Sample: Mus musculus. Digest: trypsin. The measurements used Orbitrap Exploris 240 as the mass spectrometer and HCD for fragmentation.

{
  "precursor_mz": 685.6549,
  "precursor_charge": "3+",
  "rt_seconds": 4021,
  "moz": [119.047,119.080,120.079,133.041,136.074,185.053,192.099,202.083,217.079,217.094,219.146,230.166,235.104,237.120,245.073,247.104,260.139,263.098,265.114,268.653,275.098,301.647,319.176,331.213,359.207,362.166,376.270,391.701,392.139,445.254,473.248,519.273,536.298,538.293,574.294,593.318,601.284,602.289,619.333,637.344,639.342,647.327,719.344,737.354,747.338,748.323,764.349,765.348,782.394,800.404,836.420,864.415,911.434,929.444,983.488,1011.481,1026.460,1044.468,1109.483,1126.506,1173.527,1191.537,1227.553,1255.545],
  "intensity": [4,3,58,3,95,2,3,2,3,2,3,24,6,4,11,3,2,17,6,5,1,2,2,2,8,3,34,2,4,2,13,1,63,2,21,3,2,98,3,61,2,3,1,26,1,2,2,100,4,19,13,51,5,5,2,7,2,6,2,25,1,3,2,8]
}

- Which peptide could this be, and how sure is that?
  (+229.16)-ENEYVFDEYTC(+57.02)K(+229.16)
Est. probability: 99%

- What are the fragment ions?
  immonium F (120.079); immonium C(cam) (133.041); immonium Y (136.074); internal-DE-28 (217.079); whole tag (230.166); internal-FD-28 (235.104); internal-YT-28 (237.120); internal-DE (245.073); internal-YT-18 (247.104); y2-17(2+) (260.139); internal-FD (263.098); internal-YT (265.114); y2(2+) (268.653); y3(2+) (319.176); a1 (331.213); b1 (359.207); internal-VFD (362.166); y1 (376.270); y4-18(2+) (391.701); internal-FDE (392.139); a2 (445.254); b2 (473.248); y2-17 (519.273); y2 (536.298); a3 (574.294); b3 (602.289); y3-18 (619.333); y3 (637.344); a4 (737.354); b4-18 (747.338); b4-17 (748.323); b4 (765.348); y4-18 (782.394); y4 (800.404); a5 (836.420); b5 (864.415); y5-18 (911.434); y5 (929.444); a6 (983.488); b6 (1011.481); y6-18 (1026.460); y6 (1044.468); b7-17 (1109.483); b7 (1126.506); y7-18 (1173.527); y7 (1191.537); a8 (1227.553); b8 (1255.545)

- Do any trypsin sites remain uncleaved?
  Missed cleavages: none.

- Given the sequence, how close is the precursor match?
  Error -13.6 ppm vs. calculated m/z 685.6642.

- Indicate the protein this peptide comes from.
  Metabotropic glutamate receptor 5 (Grm5, Q3UVX5), residues 538 to 549.